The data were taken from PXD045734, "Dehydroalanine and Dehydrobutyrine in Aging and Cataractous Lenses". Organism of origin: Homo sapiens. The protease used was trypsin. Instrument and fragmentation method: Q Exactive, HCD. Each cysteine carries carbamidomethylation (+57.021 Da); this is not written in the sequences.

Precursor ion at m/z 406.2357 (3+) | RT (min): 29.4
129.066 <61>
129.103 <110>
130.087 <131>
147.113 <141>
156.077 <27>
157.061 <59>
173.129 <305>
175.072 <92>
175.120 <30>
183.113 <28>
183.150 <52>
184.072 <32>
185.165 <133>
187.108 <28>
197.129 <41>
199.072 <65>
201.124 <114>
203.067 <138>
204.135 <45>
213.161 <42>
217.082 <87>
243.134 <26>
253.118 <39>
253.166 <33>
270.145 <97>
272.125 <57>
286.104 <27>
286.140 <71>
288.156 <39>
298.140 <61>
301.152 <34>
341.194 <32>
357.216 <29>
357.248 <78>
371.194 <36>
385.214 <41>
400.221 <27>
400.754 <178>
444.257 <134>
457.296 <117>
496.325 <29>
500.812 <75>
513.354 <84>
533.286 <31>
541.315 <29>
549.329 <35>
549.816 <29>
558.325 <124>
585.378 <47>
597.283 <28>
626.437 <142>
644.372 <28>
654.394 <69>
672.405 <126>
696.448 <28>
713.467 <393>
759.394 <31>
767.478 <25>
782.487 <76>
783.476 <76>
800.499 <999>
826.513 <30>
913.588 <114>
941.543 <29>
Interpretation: TDSLSSLRPIK - near certain
PTMs: none; Precursor mass error: +2.4 ppm; Matched intensity: 73%; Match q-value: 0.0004; Taxon: Homo sapiens; Measured neutral mass: 1215.685 Da; Order not shown by the fragments: P9-I10
Interpreted peaks: y1 at 147.11 | y3 at 357.25 | y4 at 513.35 | y5 at 626.44 | y6 at 713.47 | y7 at 800.50 | y7^2+ at 400.75 | y8 at 913.59 | y8^2+ at 457.30 | y9^2+ at 500.81 | y10^2+ at 558.33 | b2 at 217.08 | y1-H2O at 129.10 | y1-NH3 at 130.09 | y4-NH3 at 496.33 | y6-NH3 at 696.45 | y7-H2O at 782.49 | y7-NH3 at 783.48 | y10-NH3^2+ at 549.82 | b2-H2O at 199.07 | b3-H2O at 286.10 | internal SS-H2O at 157.06 | internal SL-CO at 173.13 | internal SS at 175.07 | internal SL-H2O at 183.11 | internal SL at 201.12 | internal DS at 203.07 | internal SLS-H2O at 270.15 | internal SLS at 288.16 | internal SSLR at 444.26